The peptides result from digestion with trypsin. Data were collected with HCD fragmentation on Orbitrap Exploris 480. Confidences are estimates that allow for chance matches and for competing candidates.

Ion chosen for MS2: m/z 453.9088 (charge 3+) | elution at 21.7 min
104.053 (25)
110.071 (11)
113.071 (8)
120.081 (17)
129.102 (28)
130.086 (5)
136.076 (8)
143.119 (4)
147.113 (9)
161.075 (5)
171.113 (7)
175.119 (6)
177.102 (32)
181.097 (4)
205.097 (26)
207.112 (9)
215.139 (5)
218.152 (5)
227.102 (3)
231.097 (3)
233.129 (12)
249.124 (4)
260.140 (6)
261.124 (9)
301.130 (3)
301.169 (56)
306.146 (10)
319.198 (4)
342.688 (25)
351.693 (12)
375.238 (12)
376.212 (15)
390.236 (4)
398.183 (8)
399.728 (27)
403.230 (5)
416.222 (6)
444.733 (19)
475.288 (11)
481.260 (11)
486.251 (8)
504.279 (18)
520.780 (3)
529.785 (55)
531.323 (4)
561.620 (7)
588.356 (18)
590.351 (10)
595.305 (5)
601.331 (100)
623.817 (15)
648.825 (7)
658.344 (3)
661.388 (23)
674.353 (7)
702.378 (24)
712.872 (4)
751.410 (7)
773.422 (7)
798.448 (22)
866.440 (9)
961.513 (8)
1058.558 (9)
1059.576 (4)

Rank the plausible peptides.
LGMPYHASIATAK, 99%

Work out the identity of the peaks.
ion	m/z
imm(M)	104.05
imm(H)	110.07
y1-H2O	129.10
y1-NH3	130.09
imm(Y)	136.08
a2	143.12
y1	147.11
b2	171.11
y2	218.15
y3	319.20
y4	390.24
int(PYH)	398.18
y8^2	399.73
y9^2	481.26
y10-H2O^2	520.78
y10^2	529.79
y6	590.35
y11^2	595.31
y12^2	623.82
y7	661.39
y8	798.45
y9	961.51
y10	1058.56
Probable co-eluting peptide: GFTPESIR (2+), giving y1 175.12, b2 205.10, b3 306.15, y3 375.24, y4 504.28, y5 601.33, y6 702.38